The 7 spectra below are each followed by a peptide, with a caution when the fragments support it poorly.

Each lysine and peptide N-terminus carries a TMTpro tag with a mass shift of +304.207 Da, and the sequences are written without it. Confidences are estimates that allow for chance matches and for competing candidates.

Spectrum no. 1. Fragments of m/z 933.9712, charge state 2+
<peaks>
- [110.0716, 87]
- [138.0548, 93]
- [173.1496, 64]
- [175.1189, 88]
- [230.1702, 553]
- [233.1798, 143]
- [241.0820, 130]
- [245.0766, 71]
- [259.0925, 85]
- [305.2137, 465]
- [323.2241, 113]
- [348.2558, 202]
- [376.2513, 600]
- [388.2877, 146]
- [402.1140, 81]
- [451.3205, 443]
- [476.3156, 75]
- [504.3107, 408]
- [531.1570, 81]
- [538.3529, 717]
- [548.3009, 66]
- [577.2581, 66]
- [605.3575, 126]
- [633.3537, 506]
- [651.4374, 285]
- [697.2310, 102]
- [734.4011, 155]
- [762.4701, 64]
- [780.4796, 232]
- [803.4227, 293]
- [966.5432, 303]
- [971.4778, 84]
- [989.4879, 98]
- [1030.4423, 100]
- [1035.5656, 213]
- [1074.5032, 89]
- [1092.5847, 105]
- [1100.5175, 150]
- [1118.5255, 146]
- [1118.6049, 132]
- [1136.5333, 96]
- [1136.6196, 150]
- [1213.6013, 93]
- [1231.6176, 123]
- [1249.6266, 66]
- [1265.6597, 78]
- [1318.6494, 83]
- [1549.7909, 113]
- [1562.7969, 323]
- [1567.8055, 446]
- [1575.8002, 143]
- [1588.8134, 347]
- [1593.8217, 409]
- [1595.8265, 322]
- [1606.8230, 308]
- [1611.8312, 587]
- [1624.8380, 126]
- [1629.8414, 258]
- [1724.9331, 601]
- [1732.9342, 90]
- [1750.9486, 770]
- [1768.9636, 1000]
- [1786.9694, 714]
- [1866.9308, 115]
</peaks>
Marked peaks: 305.2137: tag ion | 348.2558: a1+ | 376.2513: b1+ | 451.3205: y1+ | 476.3156: a2+ | 504.3107: b2+ | 538.3529: y2+ | 605.3575: a3+ | 633.3537: b3+ | 651.4374: y3+ | 734.4011: b4+ | 762.4701: y4-H2O+ | 780.4796: y4+ | 803.4227: b5-H3PO4+ | 966.5432: y6+ | 989.4879: b7-H3PO4+ | 1035.5656: y7-H3PO4+ | 1118.5255: b8-H3PO4+ | 1136.6196: y8-H3PO4+ | 1231.6176: b9-H3PO4+ | 1265.6597: y9-H3PO4+ | 1318.6494: b10-H3PO4+ | 1866.9308: precursor+
Rank 1: AQETS[+79.9663]GEEISK
Probability: 99%
Modified residues: phosphorylation on S5
Chemical formula: C63[13C]14H130N15[15N]4O31P
Calculated mass: 1865.9269 Da
Cleavages seen: 9 of 10
Protein match: Insulin-like growth factor-binding protein 1 (IGFBP1, P08833)

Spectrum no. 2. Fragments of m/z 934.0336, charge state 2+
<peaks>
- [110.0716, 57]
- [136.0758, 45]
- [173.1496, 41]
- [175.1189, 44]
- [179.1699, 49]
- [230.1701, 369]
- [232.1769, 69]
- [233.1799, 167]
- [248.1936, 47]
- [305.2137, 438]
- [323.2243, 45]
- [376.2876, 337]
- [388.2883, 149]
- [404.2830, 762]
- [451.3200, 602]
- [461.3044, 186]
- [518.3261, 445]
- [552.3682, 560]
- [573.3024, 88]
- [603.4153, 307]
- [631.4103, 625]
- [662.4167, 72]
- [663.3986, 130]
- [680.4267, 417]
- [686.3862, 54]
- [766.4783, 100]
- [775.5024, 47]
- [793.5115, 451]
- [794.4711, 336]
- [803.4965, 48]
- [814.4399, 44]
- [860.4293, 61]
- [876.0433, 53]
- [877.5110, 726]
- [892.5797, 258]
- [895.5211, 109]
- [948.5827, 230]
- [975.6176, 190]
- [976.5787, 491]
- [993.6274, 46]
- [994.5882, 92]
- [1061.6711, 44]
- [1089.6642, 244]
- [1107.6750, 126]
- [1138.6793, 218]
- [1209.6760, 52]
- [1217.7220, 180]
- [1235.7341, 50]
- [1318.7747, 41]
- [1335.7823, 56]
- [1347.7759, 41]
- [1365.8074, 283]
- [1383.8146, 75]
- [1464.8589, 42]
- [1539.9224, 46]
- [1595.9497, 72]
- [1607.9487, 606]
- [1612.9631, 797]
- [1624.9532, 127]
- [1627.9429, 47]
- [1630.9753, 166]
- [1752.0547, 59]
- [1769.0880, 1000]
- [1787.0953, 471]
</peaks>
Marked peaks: 136.0758: Imm-Y | 305.2137: tag ion | 376.2876: a1+ | 404.2830: b1+ | 451.3200: y1+ | 461.3044: b2+ | 518.3261: b3+ | 552.3682: y2+ | 603.4153: a4+ | 631.4103: b4+ | 662.4167: y3-H2O+ | 663.3986: y3-NH3+ | 680.4267: y3+ | 766.4783: a5+ | 775.5024: y4-H2O+ | 793.5115: y4+ | 794.4711: b5+ | 877.5110: b6-H3PO4+ | 892.5797: y5+ | 975.6176: y6-H3PO4+ | 976.5787: b7-H3PO4+ | 1089.6642: b8-H3PO4+ | 1138.6793: y7-H3PO4+ | 1217.7220: b9-H3PO4+ | 1318.7747: b10-H3PO4+ | 1365.8074: y10-H3PO4+
Rank 1: VGGIYT[+79.9663]VLQTK
Probability: 85%
Lower-ranked matches: VGGIYT[+79.9663]VIQTK (confidence 10%)
I/L variants: identical fragment masses.
Modified residues: phosphorylation on T6
Chemical formula: C70[13C]14H142N15[15N]4O25P
Calculated mass: 1866.0513 Da
Cleavages seen: 10 of 10
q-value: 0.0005

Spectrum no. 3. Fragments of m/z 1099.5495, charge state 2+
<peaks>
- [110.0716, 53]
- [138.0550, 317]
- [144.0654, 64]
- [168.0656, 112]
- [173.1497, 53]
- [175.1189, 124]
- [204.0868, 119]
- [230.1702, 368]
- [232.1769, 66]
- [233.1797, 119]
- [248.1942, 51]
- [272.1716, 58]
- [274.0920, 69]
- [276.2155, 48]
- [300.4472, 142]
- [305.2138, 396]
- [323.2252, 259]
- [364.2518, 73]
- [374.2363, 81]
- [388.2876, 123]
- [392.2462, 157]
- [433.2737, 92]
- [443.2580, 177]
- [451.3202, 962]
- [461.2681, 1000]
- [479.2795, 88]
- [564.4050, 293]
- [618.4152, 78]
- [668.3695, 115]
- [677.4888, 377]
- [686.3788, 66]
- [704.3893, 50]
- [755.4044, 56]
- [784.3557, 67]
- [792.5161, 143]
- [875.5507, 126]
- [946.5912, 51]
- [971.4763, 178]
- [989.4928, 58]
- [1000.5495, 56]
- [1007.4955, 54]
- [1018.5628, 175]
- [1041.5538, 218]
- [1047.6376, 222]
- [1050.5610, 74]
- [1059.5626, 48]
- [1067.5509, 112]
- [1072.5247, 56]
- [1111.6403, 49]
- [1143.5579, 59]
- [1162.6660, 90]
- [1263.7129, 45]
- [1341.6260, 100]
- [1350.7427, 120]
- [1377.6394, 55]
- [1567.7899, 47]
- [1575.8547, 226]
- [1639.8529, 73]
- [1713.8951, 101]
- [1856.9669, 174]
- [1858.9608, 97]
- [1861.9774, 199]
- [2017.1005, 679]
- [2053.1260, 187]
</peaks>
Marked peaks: 305.2138: tag ion | 364.2518: a1+ | 392.2462: b1+ | 451.3202: y1+ | 461.2681: b2-H3PO4+ | 564.4050: y2+ | 677.4888: y3+ | 686.3788: b4-H3PO4+ | 784.3557: b4+ | 792.5161: y4+ | 875.5507: y5-CH4SO+ | 946.5912: y6-CH4SO+ | 989.4928: b7-H3PO4+ | 1047.6376: y7-CH4SO+ | 1050.5610: precursor-H3PO4++ | 1067.5509: precursor-CH4SO++ | 1111.6403: y7+ | 1162.6660: y8-CH4SO+ | 1263.7129: y9-CH4SO+ | 1350.7427: y10-CH4SO+ | 1575.8547: y12-CH4SO+ | 1639.8529: y12+
Rank 1: SS[+79.9663]PQSTDTAM[+15.9949]DLLK
Probability: 80%
Lower-ranked matches: SSPQS[+79.9663]TDTAM[+15.9949]DLLK (confidence 15%)
Same sequence; the site is what is uncertain.
Protein match: HMG domain-containing protein 4 (HMGXB4, Q9UGU5)

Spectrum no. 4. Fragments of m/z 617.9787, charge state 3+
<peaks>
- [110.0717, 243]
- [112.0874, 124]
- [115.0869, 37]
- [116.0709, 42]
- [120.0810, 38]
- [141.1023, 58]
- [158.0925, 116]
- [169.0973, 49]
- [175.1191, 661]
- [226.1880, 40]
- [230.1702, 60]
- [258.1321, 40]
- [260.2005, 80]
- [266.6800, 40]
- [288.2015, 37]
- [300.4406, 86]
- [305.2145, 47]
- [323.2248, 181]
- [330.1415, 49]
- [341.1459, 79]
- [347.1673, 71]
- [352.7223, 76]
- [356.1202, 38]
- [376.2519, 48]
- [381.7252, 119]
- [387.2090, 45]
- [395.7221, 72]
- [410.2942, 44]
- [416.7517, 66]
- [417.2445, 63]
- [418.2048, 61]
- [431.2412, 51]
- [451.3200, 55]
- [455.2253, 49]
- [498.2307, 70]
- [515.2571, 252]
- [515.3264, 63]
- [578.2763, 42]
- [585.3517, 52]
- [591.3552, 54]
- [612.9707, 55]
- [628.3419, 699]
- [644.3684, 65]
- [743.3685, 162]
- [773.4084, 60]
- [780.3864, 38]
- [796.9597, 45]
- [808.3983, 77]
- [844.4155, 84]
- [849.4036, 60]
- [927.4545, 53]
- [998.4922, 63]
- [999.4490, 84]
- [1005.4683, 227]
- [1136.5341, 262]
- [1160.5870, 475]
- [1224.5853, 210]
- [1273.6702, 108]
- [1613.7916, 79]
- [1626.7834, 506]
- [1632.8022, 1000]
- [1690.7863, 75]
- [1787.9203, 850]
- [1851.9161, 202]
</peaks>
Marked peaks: 112.0874: Imm-R-NH3 | 158.0925: y1-NH3+ | 175.1191: y1+ | 258.1321: y5++ | 266.6800: b2++ | 305.2145: tag ion | 330.1415: y3-NH3+ | 341.1459: int PAGD | 347.1673: y3+ | 376.2519: b1+ | 387.2090: b4-NH3++ | 395.7221: b4++ | 418.2048: y4+ | 431.2412: b5++ | 498.2307: y5-NH3+ | 515.2571: y5+ | 515.3264: b2-NH3+ | 628.3419: y6+ | 644.3684: b3-NH3+ | 743.3685: y7+ | 773.4084: b4-NH3+ | 844.4155: y8+ | 927.4545: y9-CH4SO+ | 998.4922: y10-CH4SO+ | 1160.5870: b8-CH4SO+ | 1224.5853: b8+ | 1273.6702: b9-CH4SO+ | 1851.9161: precursor+
Rank 1: AREEAM[+15.9949]TDLPAGDR
Probability: 99%
Modified residues: oxidation on M6
Chemical formula: C69[13C]7H127N21[15N]2O28S
Calculated mass: 1850.9117 Da
Cleavages seen: 11 of 13
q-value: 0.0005
Protein match: Death domain-containing protein CRADD (CRADD, P78560)

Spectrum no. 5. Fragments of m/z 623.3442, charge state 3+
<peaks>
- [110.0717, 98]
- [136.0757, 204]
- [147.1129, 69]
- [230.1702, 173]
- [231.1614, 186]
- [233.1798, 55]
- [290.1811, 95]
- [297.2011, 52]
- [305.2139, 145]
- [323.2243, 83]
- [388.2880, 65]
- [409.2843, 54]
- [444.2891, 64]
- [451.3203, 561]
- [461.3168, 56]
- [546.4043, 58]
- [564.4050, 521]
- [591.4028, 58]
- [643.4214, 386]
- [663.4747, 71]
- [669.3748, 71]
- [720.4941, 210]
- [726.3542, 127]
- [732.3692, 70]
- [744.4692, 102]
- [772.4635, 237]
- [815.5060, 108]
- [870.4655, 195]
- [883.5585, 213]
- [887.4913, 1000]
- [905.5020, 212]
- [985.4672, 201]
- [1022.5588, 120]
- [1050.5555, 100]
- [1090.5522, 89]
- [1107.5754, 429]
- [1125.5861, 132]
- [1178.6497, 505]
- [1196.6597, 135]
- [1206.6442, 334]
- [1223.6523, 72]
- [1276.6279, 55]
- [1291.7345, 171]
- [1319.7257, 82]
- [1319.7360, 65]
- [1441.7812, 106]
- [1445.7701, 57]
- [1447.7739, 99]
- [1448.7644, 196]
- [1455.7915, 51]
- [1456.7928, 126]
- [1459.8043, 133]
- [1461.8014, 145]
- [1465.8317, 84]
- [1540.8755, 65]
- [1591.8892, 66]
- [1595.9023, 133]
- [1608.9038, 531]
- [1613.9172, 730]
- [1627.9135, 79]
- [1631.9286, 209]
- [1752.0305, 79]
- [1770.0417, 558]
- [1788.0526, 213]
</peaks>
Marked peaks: 136.0757: Imm-Y | 231.1614: b1++ | 305.2139: tag ion | 451.3203: y1+ | 461.3168: b1+ | 546.4043: a2+ | 564.4050: y2+ | 643.4214: b3-H3PO4+ | 663.4747: y3+ | 720.4941: y4+ | 772.4635: b4-H3PO4+ | 883.5585: y5+ | 887.4913: b5-H3PO4+ | 985.4672: b5+ | 1050.5555: b6-H3PO4+ | 1107.5754: b7-H3PO4+ | 1196.6597: y8-H3PO4+ | 1206.6442: b8-H3PO4+ | 1319.7257: b9-H3PO4+
Rank 1: RLS[+79.9663]EDYGVLK
Probability: 99%
Modified residues: phosphorylation on S3
Chemical formula: C68[13C]14H137N16[15N]4O26P
Calculated mass: 1867.0102 Da
Cleavages seen: 6 of 9
Protein match: Peroxiredoxin-2 (PRDX2, P32119)

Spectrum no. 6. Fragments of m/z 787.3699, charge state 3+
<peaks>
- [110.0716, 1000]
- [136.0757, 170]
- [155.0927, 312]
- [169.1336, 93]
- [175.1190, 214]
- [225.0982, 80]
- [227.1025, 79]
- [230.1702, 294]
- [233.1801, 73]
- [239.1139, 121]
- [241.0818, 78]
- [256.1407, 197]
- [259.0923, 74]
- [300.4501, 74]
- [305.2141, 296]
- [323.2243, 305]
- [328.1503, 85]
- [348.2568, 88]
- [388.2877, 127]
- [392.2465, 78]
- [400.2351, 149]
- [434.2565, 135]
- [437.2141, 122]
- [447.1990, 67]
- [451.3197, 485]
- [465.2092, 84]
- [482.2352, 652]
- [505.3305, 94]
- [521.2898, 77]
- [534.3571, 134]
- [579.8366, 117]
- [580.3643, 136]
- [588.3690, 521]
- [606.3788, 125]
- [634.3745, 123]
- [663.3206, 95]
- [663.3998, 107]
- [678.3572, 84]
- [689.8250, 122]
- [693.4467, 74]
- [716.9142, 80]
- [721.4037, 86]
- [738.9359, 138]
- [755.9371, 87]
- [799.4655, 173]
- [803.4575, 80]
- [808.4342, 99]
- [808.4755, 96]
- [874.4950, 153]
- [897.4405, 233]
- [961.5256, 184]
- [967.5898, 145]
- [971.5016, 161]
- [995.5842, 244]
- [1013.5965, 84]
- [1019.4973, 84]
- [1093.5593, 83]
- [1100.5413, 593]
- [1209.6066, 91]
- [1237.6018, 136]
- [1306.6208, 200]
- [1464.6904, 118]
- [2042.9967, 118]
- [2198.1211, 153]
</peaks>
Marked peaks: 110.0716: Imm-H | 136.0757: Imm-Y | 305.2141: tag ion | 434.2565: b1+ | 451.3197: y1+ | 521.2898: b2+ | 534.3571: y2-CH4SO+ | 606.3788: a3+ | 634.3745: b3+ | 663.3998: y3-CH4SO+ | 721.4037: b4+ | 808.4342: b5+ | 971.5016: b6+ | 1100.5413: b7+ | 1209.6066: a8+ | 1237.6018: b8+ | 1306.6208: b9-H2O+ | 1464.6904: b11-H3PO4+
Rank 1: ESLSSYEHSAS[+79.9663]AEM[+15.9949]K
Probability: 65%
Lower-ranked matches: ESLSSYEHS[+79.9663]ASAEM[+15.9949]K (confidence 30%)
Same sequence; the site is what is uncertain.
Protein match: Titin (TTN, Q8WZ42)

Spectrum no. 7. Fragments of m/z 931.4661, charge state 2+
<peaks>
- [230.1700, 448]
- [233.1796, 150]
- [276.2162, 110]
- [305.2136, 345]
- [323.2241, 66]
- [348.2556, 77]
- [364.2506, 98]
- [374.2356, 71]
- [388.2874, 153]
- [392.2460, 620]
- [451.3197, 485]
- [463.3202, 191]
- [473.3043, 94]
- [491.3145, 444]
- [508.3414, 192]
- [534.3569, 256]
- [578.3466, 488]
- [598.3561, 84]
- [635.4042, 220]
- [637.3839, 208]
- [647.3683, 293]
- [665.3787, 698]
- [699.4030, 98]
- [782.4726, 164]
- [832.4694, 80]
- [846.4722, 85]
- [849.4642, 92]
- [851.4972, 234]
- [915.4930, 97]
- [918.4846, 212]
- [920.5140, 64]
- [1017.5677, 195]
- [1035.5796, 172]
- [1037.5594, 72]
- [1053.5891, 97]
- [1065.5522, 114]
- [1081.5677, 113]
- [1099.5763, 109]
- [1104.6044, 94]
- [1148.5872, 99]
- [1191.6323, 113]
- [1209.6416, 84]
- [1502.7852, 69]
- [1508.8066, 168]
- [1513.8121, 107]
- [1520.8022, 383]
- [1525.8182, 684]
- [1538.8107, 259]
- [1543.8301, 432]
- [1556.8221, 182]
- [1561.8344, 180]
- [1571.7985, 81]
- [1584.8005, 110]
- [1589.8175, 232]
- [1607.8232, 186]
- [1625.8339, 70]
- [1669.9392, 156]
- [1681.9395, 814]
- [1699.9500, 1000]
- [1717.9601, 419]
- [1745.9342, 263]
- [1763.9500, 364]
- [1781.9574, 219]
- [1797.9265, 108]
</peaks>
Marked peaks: 305.2136: tag ion | 364.2506: a1+ | 392.2460: b1+ | 451.3197: y1+ | 463.3202: a2+ | 473.3043: b2-H2O+ | 491.3145: b2+ | 534.3569: y2-CH4SO+ | 578.3466: b3+ | 598.3561: y2+ | 635.4042: y3-CH4SO+ | 637.3839: a4+ | 647.3683: b4-H2O+ | 665.3787: b4+ | 699.4030: y3+ | 782.4726: y4-CH4SO+ | 846.4722: y4+ | 849.4642: b6+ | 915.4930: y5-H3PO4+ | 918.4846: b7-H3PO4+ | 1065.5522: b8-H3PO4+ | 1099.5763: y7-H3PO4+
Rank 1: SVSSPSS[+79.9663]FTM[+15.9949]K
Probability: 98%
Modified residues: phosphorylation on S7 and oxidation on M10
Chemical formula: C65[13C]14H131N14[15N]4O28PS
Calculated mass: 1860.9190 Da
Cleavages seen: 9 of 10
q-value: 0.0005
Protein match: Receptor-type tyrosine-protein phosphatase mu (PTPRM, P28827)

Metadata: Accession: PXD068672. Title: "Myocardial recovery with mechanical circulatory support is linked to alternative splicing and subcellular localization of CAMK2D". This sample is of Homo sapiens origin. Protease: trypsin. Data acquired on Q Exactive HF-X. Where isotope peaks gave a fragment's charge, it was converted to its singly charged m/z.